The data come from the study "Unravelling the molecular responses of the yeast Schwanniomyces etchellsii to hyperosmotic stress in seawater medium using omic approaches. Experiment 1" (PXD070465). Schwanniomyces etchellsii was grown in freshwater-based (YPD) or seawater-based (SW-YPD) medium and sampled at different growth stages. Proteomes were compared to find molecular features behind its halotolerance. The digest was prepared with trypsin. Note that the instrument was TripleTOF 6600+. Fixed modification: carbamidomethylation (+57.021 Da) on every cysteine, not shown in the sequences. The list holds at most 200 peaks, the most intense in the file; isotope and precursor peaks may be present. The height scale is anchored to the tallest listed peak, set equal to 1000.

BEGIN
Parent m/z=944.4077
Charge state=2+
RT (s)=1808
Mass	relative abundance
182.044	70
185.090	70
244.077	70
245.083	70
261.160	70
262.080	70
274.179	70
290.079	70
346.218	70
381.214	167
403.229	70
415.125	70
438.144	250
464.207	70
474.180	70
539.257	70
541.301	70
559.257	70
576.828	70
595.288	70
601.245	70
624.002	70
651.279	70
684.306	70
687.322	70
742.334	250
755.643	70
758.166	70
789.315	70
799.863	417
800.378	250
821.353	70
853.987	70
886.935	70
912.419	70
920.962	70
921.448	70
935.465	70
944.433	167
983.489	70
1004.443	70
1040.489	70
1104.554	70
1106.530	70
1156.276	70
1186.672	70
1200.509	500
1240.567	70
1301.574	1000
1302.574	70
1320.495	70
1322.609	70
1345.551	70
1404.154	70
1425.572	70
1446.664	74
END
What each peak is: 262.080 [a2], 290.079 [b2], 464.207 [y4], 651.279 [y12++], 742.334 [y6], 799.863 [y15++], 912.419 [y8], 1040.489 [y10], 1200.509 [y11], 1301.574 [y12], 1302.574 [y12 isotope]
Hits:
1) ECPSITCGAGIFMADMK (90%)
Chemical formula: C78H126N20O26S4
Calculated monoisotopic mass: 1886.8035 Da
Precursor error: -1.4 ppm
Intensity explained: 42%
Cleavages seen: 7 of 16
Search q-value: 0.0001
Precursor neutral mass: 1886.801 Da
Order not fixed by the main ion series: E1-C2, P3-I5, G8-A9, G10-I11, F12-M13, A14-K17